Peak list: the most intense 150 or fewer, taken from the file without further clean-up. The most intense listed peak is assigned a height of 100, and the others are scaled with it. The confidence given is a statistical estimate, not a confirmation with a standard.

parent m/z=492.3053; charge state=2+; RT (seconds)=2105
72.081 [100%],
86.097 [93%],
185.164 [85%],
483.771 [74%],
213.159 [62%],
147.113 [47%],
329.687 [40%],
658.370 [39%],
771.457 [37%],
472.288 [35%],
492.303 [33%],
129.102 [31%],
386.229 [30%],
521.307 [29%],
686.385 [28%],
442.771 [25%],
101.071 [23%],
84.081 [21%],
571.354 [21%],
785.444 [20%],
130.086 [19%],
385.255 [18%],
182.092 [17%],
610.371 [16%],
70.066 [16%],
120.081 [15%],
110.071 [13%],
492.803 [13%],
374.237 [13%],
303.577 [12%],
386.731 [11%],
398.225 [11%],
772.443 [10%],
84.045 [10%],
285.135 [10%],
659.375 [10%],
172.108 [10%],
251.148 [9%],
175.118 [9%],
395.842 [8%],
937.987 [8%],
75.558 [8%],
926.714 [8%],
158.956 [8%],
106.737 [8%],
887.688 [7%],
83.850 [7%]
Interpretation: VLLHFVQK
Probability correct: 99%
Also possible: none found
Mods: none | Theoretical neutral mass: 982.5964 Da | Precursor mass error: -0.3 ppm | Explained intensity: 71% | Cleavages seen: 6 of 7 | Protein: Prostamide/prostaglandin F synthase (PRXL2B, Q58CY6) | Order not fixed by the main ion series: V6-Q7
Peak identities: 147.113 -> y1; 374.237 -> y3; 521.307 -> y4; 658.370 -> y5; 329.687 -> y5++; 771.457 -> y6; 386.229 -> y6++; 442.771 -> y7++; 213.159 -> b2; 610.371 -> b5; 129.102 -> y1-H2O; 130.086 -> y1-NH3; 185.164 -> a2; 492.303 -> p++; 251.148 -> LH internal; 285.135 -> HF internal; 72.081 -> V immonium; 84.045 -> Q-NH3 immonium; 84.081 -> K-NH3 immonium; 86.097 -> L/I immonium; 101.071 -> Q immonium; 110.071 -> H immonium; 120.081 -> F immonium; 386.731 -> y6++ isotope; 492.803 -> p++ isotope; 659.375 -> y5 isotope

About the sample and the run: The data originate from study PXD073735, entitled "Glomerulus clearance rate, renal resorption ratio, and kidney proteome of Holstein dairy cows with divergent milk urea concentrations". The sample originates from Bos taurus. The sample: strain: German Holstein; material: kidney cortex and medulla; medium: total mixed ration, 15% crude protein. The peptides result from digestion with trypsin. Spectra were acquired on Q Exactive HF.